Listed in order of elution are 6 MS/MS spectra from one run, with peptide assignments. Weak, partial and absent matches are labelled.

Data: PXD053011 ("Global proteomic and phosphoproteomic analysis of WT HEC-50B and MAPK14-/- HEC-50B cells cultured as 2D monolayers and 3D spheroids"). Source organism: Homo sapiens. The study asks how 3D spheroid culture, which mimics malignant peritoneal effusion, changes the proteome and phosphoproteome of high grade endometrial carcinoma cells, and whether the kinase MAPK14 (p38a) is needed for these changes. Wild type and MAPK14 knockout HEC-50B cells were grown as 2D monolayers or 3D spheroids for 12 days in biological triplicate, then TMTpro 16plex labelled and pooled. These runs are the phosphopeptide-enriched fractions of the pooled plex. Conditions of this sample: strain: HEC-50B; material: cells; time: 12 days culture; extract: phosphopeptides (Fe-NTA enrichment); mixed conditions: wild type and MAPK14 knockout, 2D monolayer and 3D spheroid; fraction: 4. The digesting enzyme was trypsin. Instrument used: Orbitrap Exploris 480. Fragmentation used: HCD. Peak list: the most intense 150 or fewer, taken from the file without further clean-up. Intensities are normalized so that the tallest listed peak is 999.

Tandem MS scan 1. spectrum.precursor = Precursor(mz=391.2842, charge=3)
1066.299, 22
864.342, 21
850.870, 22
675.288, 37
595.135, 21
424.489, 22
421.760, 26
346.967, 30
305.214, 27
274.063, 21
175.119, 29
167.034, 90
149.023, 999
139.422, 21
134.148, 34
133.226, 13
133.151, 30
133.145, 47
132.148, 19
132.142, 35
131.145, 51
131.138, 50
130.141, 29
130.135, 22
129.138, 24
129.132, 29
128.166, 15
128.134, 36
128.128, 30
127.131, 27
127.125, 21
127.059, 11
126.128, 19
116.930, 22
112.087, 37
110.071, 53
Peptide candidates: unassigned
Measured neutral mass: 1170.831 Da

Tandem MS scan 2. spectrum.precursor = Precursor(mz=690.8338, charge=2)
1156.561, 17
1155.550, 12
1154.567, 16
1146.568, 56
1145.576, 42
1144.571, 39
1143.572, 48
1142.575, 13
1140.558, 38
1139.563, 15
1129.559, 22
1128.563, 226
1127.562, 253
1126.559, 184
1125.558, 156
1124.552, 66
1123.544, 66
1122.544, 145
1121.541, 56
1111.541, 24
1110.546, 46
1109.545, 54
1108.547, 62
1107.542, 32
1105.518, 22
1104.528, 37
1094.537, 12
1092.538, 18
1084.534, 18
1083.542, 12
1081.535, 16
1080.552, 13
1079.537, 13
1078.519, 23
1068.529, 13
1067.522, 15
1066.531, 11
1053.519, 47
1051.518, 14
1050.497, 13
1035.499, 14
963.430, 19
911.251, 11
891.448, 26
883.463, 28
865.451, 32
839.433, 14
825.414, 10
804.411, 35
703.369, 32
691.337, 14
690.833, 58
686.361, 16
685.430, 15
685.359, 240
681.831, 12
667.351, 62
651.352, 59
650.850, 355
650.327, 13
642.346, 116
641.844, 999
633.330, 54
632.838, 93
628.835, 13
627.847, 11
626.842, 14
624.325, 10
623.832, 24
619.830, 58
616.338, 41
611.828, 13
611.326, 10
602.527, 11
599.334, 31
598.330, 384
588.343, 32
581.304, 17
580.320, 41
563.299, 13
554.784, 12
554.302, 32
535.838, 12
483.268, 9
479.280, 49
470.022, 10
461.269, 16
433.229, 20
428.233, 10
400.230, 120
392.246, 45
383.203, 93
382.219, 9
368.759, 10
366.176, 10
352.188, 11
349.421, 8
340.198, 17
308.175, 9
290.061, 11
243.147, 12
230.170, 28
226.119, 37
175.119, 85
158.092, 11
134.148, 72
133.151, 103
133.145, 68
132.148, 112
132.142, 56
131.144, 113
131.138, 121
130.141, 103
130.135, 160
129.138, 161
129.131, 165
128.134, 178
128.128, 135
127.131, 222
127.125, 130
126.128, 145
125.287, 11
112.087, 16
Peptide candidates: no peptide assigned
Measured neutral mass: 1379.653 Da

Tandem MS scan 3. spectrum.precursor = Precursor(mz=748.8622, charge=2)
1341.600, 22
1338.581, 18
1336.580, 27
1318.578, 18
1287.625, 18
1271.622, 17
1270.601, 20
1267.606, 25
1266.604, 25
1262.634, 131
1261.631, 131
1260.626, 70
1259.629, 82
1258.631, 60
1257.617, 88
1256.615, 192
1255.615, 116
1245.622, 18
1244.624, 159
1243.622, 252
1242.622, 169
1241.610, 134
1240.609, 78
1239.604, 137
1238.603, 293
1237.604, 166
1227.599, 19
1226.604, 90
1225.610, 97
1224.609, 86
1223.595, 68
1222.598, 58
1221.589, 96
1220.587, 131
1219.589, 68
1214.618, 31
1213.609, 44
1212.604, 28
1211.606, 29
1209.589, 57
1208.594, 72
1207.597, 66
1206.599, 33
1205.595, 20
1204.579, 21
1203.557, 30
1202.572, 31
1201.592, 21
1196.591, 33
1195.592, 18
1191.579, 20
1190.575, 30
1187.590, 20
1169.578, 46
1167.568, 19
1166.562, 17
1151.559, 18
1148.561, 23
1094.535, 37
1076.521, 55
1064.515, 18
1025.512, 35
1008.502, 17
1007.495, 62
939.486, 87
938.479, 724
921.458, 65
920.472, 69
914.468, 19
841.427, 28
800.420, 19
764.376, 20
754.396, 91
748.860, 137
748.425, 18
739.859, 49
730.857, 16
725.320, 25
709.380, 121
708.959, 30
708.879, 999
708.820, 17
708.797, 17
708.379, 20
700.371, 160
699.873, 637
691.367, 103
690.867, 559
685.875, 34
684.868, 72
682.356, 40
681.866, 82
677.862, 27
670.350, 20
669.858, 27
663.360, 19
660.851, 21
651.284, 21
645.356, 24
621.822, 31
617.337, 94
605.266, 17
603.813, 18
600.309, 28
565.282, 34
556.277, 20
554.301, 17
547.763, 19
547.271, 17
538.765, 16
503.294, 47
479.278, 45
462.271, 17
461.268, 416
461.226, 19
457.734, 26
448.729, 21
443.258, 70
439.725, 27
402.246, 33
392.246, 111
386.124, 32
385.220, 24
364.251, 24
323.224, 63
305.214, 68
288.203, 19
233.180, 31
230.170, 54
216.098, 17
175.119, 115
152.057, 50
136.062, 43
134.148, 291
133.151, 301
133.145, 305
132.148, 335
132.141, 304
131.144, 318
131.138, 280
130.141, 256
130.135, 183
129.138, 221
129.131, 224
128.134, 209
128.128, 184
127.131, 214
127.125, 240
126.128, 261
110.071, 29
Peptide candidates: {"(+304.21)-SSSPAGETEGDR": "unlikely, 30%"}
Measured neutral mass: 1495.710 Da
Assignments: 126.128 (reporter ion); 127.125 (reporter ion); 127.131 (reporter ion); 128.128 (reporter ion); 128.134 (reporter ion); 129.131 (reporter ion); 129.138 (reporter ion); 130.135 (reporter ion); 130.141 (reporter ion); 131.138 (reporter ion); 131.144 (reporter ion); 132.141 (reporter ion); 132.148 (reporter ion); 133.145 (reporter ion); 133.151 (reporter ion); 134.148 (reporter ion); 175.119 (y1); 305.214 (whole tag); 364.251 (a1); 392.246 (b1); 461.268 (b2-H2O); 462.271 (b2-H2O 13C); 479.278 (b2); 645.356 (b4-H2O); 663.360 (b4); 739.859 (parent-H2O 2+); 748.860 (parent 2+); 920.472 (b7); 1207.597 (b10); 1208.594 (b10 13C); 1209.589 (b10 13C2)

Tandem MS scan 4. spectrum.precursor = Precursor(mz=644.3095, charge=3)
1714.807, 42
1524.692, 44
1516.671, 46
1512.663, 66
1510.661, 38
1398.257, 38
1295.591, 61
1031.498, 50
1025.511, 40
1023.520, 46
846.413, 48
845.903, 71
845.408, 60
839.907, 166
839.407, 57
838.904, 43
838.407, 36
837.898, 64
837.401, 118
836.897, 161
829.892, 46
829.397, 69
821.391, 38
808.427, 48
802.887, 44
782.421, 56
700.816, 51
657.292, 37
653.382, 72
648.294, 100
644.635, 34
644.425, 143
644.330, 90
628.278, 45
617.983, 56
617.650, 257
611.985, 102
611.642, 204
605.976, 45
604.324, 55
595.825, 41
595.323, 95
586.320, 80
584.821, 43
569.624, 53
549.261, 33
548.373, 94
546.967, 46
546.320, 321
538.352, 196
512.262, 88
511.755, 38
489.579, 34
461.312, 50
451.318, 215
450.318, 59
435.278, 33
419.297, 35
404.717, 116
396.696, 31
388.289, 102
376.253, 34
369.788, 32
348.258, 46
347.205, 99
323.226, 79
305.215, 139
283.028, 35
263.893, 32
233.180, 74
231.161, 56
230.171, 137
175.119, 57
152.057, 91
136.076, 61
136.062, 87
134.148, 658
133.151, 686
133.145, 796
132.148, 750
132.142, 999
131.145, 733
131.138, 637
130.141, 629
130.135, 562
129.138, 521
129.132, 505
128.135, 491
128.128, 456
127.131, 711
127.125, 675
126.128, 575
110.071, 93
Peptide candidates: not identified
Measured neutral mass: 1929.907 Da

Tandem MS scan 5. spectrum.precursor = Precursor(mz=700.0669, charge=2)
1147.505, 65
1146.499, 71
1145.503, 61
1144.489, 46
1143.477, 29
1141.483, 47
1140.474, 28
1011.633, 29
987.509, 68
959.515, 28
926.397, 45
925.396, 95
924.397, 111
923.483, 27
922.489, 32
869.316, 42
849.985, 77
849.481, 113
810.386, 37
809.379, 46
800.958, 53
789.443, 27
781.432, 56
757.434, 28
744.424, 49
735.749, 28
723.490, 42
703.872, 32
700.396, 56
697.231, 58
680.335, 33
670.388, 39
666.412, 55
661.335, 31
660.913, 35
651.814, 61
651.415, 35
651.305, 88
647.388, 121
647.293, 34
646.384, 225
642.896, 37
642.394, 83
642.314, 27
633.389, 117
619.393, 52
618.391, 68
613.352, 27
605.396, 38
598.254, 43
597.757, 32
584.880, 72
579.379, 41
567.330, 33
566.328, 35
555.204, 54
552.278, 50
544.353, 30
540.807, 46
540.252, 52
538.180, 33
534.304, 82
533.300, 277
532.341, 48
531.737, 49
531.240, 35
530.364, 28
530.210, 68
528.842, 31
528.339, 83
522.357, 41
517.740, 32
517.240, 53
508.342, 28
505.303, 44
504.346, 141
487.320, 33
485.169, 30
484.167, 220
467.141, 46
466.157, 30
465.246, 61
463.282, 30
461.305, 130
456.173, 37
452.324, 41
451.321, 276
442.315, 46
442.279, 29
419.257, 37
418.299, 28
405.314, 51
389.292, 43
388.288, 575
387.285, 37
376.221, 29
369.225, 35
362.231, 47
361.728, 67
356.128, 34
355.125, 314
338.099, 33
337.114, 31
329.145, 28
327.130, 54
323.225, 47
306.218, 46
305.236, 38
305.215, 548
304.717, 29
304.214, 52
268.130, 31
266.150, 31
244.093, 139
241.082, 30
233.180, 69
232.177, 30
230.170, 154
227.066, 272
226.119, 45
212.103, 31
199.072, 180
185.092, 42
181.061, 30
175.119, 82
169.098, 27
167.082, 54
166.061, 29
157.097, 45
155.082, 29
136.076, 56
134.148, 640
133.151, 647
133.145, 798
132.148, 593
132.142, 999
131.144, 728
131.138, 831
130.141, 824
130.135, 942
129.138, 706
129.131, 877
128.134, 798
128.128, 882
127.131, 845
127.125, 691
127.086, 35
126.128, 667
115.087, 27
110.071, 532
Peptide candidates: no confident match
Measured neutral mass: 1398.119 Da

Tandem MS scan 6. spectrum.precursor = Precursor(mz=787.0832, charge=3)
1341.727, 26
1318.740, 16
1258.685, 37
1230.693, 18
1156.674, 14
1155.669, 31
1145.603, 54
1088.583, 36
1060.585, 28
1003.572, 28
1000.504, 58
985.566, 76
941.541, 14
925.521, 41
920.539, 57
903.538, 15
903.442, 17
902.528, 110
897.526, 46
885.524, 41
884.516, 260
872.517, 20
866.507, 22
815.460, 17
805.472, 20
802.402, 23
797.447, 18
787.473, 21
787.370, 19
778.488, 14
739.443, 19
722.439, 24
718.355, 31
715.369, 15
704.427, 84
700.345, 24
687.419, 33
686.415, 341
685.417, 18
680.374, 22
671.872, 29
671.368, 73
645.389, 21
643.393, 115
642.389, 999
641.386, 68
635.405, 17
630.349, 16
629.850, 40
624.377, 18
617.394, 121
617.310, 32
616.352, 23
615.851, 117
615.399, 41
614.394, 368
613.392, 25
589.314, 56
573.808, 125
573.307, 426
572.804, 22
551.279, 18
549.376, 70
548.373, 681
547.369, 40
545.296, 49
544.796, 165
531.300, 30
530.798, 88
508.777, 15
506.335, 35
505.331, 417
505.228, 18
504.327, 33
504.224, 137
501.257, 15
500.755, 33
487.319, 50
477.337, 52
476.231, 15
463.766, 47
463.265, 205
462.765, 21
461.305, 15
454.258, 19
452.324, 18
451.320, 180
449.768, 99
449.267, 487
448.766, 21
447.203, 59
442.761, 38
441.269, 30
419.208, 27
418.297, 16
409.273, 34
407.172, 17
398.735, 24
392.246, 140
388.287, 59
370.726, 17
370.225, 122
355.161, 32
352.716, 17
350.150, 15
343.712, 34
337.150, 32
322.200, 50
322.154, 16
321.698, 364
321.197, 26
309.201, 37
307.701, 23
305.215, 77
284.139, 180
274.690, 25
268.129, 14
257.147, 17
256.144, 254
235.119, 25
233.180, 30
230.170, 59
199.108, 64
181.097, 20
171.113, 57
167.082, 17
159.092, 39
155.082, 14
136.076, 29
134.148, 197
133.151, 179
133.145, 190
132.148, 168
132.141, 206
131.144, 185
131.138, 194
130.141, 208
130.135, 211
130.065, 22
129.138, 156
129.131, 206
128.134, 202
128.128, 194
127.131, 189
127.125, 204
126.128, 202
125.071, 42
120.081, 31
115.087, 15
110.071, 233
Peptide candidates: {"(+304.21)-SLHPWYGITPTSS(+79.97)PK(+304.21)": "probable, 90%", "(+304.21)-SLHPWYGITPTS(+79.97)SPK(+304.21)": "unlikely, 10%"}
These differ only in where the modification sits.
Error: +0.3 ppm; Protein's organism: Homo sapiens; Measured neutral mass: 2358.228 Da
Assignments (top candidate): 110.071 (imm. H); 126.128 (reporter ion); 127.125 (reporter ion); 127.131 (reporter ion); 128.128 (reporter ion); 128.134 (reporter ion); 129.131 (reporter ion); 129.138 (reporter ion); 130.135 (reporter ion); 130.141 (reporter ion); 131.138 (reporter ion); 131.144 (reporter ion); 132.141 (reporter ion); 132.148 (reporter ion); 133.145 (reporter ion); 133.151 (reporter ion); 134.148 (reporter ion); 136.076 (imm. Y); 159.092 (imm. W); 171.113 (internal-GI); 181.097 (internal-TP-H2O); 199.108 (internal-TP); 235.119 (internal-HP); 256.144 (internal-PW-CO); 257.147 (internal-PW-CO 13C); 274.690 (y2 2+); 284.139 (internal-PW); 305.215 (whole tag); 309.201 (y3-H3PO4 2+); 321.698 (b3 2+); 322.154 (internal-WY-CO); 322.200 (b3 2+ 13C); 350.150 (internal-WY); 352.716 (y4-H3PO4 2+); 370.225 (b4 2+); 370.726 (b4 2+ 13C); 392.246 (b1); 407.172 (internal-WYG); 447.203 (internal-PWY); 451.320 (y1); 452.324 (y1 13C); 454.258 (b5-H2O 2+); 463.265 (b5 2+); 463.766 (b5 2+ 13C); 477.337 (a2); 487.319 (b2-H2O); 500.755 (y6 2+); 501.257 (y6 2+ 13C); 504.224 (internal-PWYG); 505.228 (internal-PWYG 13C); 505.331 (b2); 506.335 (b2 13C); 544.796 (b6 2+); 545.296 (b6 2+ 13C); 548.373 (y2); 549.376 (y2 13C); 551.279 (y7 2+); 573.307 (b7 2+); 573.808 (b7 2+ 13C); 614.394 (a3); 615.399 (a3 13C); 617.310 (internal-PWYGI); 617.394 (y3-H3PO4); 624.377 (b3-H2O); 629.850 (b8 2+); 630.349 (b8 2+ 13C); 642.389 (b3); 643.393 (b3 13C); 671.368 (b9-H2O 2+); 671.872 (b9-H2O 2+ 13C); 680.374 (b9 2+); 704.427 (y4-H3PO4); 715.369 (y3); 718.355 (internal-PWYGIT); 739.443 (b4); 802.402 (y4); 805.472 (y5-H3PO4); 897.526 (a5); 902.528 (y6-H3PO4); 903.442 (y5); 903.538 (y6-H3PO4 13C); 925.521 (b5); 1000.504 (y6); 1003.572 (y7-H3PO4); 1060.585 (a6); 1088.583 (b6); 1145.603 (b7); 1230.693 (a8); 1258.685 (b8); 1341.727 (b9-H2O)